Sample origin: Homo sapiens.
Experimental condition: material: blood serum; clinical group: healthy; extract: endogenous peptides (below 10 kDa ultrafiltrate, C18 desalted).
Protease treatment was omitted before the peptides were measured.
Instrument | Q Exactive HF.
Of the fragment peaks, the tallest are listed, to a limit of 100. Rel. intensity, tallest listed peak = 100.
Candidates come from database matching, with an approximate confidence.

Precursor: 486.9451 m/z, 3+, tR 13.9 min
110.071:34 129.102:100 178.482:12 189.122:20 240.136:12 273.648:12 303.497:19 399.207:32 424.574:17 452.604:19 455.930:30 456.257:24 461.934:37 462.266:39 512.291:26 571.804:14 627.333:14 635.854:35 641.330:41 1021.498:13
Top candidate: RQNIEKKMNKLG
Confidence in the match: highly likely
Elemental formula: C61H111N21O18S
Calculated monoisotopic mass: 1457.8137 Da
Source protein: Caveolae-associated protein 2 (CAVIN2, O95810)
Residues: 248-259
Taxon: Homo sapiens
Neutral mass: 1457.813 Da
Stretches of unproven order: R1-N3, K6-N9, L11-G12
Matched peaks: y(2) 189.122; b(3) 399.207; b(4) 512.291; b(9)++ 571.804; b(10)-NH3++ 627.333; b(10)++ 635.854; b(5) 641.330